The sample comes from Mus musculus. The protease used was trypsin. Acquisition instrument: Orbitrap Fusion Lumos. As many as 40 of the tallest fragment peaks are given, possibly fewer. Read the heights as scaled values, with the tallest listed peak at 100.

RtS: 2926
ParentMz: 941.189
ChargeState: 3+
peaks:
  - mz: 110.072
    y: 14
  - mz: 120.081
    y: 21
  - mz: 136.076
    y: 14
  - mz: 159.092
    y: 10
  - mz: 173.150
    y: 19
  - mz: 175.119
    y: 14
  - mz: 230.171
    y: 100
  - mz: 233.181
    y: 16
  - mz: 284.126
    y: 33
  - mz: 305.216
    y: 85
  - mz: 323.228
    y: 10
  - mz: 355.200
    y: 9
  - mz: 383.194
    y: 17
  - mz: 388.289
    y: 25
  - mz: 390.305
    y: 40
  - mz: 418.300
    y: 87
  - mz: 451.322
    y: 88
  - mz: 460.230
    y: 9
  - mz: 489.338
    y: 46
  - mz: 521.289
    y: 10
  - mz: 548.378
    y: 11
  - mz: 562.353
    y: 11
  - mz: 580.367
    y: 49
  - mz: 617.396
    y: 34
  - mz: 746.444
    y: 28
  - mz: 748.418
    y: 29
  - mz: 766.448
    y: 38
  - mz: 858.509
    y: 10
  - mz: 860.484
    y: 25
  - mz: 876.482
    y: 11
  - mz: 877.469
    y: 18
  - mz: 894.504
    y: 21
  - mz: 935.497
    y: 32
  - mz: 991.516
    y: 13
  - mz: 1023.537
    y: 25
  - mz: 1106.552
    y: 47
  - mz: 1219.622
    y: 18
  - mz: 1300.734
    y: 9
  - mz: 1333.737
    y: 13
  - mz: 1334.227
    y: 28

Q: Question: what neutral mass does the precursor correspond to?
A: 2820.545 Da, calculated as (m/z − 1.00728) × 3.

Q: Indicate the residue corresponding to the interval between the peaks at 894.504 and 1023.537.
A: Observed difference: 129.033. Matching residue: glutamate (E). Residue mass: 129.043.

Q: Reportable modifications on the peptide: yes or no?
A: Yes, modified as follows: a TMTpro tag on the N-terminus, a TMTpro tag on K10 and a TMTpro tag on K15.

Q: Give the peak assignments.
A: 451.322 -> y1+ +K[TMTpro]; 580.367 -> y2+ +E; 766.448 -> y3+ +W; 894.504 -> y4+ +Q; 1023.537 -> y5+ +E; 858.509 -> y8++ +LFK[TMTpro]; 418.300 -> b1+ +[TMTpro]-L; 489.338 -> b2+ +A; 617.396 -> b3+ +Q; 746.444 -> b4+ +E; 860.484 -> b5+ +N; 991.516 -> b6+ +M; 1106.552 -> b7+ +D; 1219.622 -> b8+ +L; 562.353 -> y2-H2O+; 876.482 -> y4-H2O+; 877.469 -> y4-NH3+; 390.305 -> a1+; 120.081 -> Imm-F; 159.092 -> Imm-W; 305.216 -> tag ion

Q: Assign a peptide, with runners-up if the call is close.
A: [TMTpro]-LAQENMDLFK[TMTpro]EQWEK[TMTpro] 99%

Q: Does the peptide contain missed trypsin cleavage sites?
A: Yes, 1; the enzyme did not cut after K10.